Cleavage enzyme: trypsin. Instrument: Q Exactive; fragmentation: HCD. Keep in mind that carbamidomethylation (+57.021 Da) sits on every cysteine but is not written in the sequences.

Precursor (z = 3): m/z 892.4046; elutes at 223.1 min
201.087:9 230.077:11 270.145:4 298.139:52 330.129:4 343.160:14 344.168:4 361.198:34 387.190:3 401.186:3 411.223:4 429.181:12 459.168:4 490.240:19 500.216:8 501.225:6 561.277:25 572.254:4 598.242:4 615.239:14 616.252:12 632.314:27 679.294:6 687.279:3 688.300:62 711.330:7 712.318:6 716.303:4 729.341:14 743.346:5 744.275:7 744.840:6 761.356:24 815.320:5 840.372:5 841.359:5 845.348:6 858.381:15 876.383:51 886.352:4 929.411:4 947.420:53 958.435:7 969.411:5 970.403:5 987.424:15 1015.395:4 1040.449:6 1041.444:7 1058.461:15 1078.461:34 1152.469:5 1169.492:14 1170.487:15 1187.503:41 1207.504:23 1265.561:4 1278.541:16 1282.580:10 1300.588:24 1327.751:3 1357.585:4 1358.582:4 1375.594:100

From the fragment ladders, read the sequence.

A neutral mass of 2674.192 Da follows from the precursor at m/z 892.4046 with charge 3+.

y ions read from the C-terminal end; the starting point is water plus a proton (19.018):
y2 361.198: +342.180 = possibly R + W
y3 490.240: +129.042 = E
y4 561.277: +71.037 = A
y5 632.314: +71.037 = A
y6 761.356: +129.042 = E
y7 876.383: +115.027 = D
y8 947.420: +71.037 = A
y9 1078.461: +131.041 = M
y10 1207.504: +129.043 = E
y11 1278.541: +71.037 = A
y12 1375.594: +97.053 = P
Spacing between the final y ion and MH+: 1299.61 = unidentified residues

b-ion ladder, read starting at the N-terminus, from a single proton (1.007):
b2 230.077: +229.070 = possibly D + N
b3 343.160: +113.083 = L/I
b5 501.225: +158.065 = possibly A + S, or G + T
b6 616.252: +115.027 = D
b7 729.341: +113.089 = L/I
b8 858.381: +129.040 = E
b9 987.424: +129.043 = E
b10 1058.461: +71.037 = A
b11 1187.503: +129.042 = E
b12 1300.588: +113.085 = L/I

From these steps alone: <229.070>L<158.065>DLEEAELPAEMADEAAE<342.180>. L is written for L/I.

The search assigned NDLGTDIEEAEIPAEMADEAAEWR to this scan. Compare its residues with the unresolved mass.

Gap 229.070 -> ND (229.070)
Gap 158.065 -> GT (158.069)
Gap 342.180 -> WR (342.180)
Calculated mass 2674.170 Da; observed 2674.192 Da.

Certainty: strong, 90%
Peaks accounted for: 201.09 [int(EA)], 230.08 [b2], 298.14 [int(PAE)], 330.13 [int(EEA)], 343.16 [b3], 344.17 [y2-NH3], 361.20 [y2], 411.22 [int(AEIP)], 429.18 [int(PAEM)], 459.17 [int(EEAE)], 490.24 [y3], 500.22 [int(PAEMA)], 501.23 [b5], 561.28 [y4], 598.24 [b6-H2O], 615.24 [int(PAEMAD)], 616.25 [b6], 632.31 [y5], 679.29 [y12-H2O 2+], 688.30 [y12 2+], 711.33 [b7-H2O], 712.32 [b7-NH3], 729.34 [b7], 743.35 [y6-H2O], 744.84 [y13 2+], 761.36 [y6], 840.37 [b8-H2O], 841.36 [b8-NH3], 858.38 [b8], 876.38 [y7], 929.41 [y8-H2O], 947.42 [y8], 969.41 [b9-H2O], 970.40 [b9-NH3], 987.42 [b9], 1040.45 [b10-H2O], 1041.44 [b10-NH3], 1058.46 [b10], 1078.46 [y9], 1169.49 [b11-H2O], 1170.49 [b11-NH3], 1187.50 [b11], 1207.50 [y10], 1278.54 [y11], 1282.58 [b12-H2O], 1300.59 [b12], 1357.59 [y12-H2O], 1358.58 [y12-H2O isotope], 1375.59 [y12]